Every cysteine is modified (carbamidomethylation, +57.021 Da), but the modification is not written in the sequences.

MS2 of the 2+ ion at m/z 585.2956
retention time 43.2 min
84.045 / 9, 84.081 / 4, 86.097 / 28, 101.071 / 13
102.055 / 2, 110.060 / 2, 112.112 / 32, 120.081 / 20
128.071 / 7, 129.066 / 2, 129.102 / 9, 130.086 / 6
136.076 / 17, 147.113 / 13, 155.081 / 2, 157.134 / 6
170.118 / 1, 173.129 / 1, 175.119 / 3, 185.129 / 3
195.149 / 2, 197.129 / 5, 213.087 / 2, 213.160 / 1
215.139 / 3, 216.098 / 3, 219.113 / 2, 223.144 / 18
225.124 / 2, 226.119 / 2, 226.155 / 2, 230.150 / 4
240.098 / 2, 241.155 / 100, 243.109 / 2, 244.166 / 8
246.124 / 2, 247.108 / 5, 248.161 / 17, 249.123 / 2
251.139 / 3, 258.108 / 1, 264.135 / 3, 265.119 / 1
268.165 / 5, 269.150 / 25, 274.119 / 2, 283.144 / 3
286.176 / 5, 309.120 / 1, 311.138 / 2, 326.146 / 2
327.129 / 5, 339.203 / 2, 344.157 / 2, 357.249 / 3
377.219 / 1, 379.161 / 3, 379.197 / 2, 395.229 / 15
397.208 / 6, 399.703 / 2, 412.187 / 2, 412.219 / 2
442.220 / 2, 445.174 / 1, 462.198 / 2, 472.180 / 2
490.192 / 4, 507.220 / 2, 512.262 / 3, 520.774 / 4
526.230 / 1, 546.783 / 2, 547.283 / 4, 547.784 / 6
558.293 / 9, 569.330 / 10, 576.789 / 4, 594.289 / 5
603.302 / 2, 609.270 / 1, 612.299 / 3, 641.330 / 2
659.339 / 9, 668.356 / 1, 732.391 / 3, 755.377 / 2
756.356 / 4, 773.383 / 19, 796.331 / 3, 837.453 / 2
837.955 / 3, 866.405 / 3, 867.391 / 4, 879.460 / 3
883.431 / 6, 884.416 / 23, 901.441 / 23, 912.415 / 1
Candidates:
1) [+26.0157]-ELQNTYFTK [more likely than not, 80%]
2) anything else [less likely, 20%]
Precursor neutral mass: 1168.577 Da
Explained peaks: 147.113: y1 +K | 248.161: y2 +T | 395.229: y3 +F | 558.293: y4 +Y | 659.339: y5 +T | 773.383: y6 +N | 901.441: y7 +Q | 269.150: b2 +[+26.0157]-EL | 397.208: b3 +Q | 612.299: b5 +NT | 129.102: y1-H2O | 130.086: y1-NH3 | 230.150: y2-H2O | 377.219: y3-H2O | 641.330: y5-H2O | 755.377: y6-H2O | 756.356: y6-NH3 | 883.431: y7-H2O | 884.416: y7-NH3 | 442.220: y7-H2O^2 | 251.139: b2-H2O | 379.197: b3-H2O | 594.289: b5-H2O | 128.071: a1 | 241.155: a2 | 216.098: internal-NT | 243.109: internal-QN | 247.108: internal-TY-H2O | 249.123: internal-FT | 265.119: internal-TY | 283.144: internal-YF-CO | 311.138: internal-YF | 326.146: internal-QNT-H2O | 344.157: internal-QNT | 379.161: internal-NTY | 412.187: internal-TYF | 507.220: internal-QNTY | 526.230: internal-NTYF | 84.045: immonium E-H2O | 84.081: immonium K-NH3 | 86.097: immonium L/I | 101.071: immonium Q | 102.055: immonium E | 120.081: immonium F | 136.076: immonium Y

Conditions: Sample species: Synechocystis sp. PCC 6803 substr. GT-I. Sample conditions: strain: PCC 6803 substrain GT-I; material: cells; medium: BG-11; setting: turbidostat photobioreactor, artificial day-night light regime, 7% CO2. Proteins were proteolysed with trypsin. Spectra from Q Exactive HF, fragmentation method HCD.